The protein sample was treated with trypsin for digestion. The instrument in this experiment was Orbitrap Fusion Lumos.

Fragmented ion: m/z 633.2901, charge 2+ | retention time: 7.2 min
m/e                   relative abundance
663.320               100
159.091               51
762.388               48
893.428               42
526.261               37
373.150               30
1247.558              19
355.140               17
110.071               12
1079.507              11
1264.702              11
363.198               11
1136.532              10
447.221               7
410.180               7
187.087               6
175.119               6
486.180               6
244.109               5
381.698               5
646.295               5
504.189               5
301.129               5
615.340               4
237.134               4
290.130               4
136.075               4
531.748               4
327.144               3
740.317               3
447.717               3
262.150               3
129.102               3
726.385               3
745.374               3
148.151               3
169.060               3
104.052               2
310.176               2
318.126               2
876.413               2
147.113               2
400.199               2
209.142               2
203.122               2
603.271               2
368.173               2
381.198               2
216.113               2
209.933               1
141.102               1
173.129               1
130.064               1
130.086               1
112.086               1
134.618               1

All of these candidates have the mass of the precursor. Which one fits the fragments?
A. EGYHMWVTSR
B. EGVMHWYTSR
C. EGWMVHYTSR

Chosen: C (EGWMVHYTSR). b and y ions that find a matching peak: 5 for A, 7 for B and 14 for C.

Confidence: 99%
Identified fragments:
ion	m/z
imm M	104.052
imm H	110.071
imm R-NH3	112.086
imm Y	136.075
imm W	159.091
b2-H2O	169.060
y1	175.119
int. GW-CO	216.113
int. VH	237.134
int. GW	244.109
y2	262.150
int. WM-CO	290.130
int. HY	301.129
int. WM	318.126
b3-H2O	355.140
y3	363.198
int. MVH	368.173
b3	373.150
y6++	381.698
int. VHY	400.199
y7++	447.221
b4-H2O	486.180
b4	504.189
y4	526.261
y8-NH3++	531.748
y5-NH3	646.295
y5	663.320
b6	740.317
y6	762.388
y7	893.428
y8	1079.507
y9	1136.532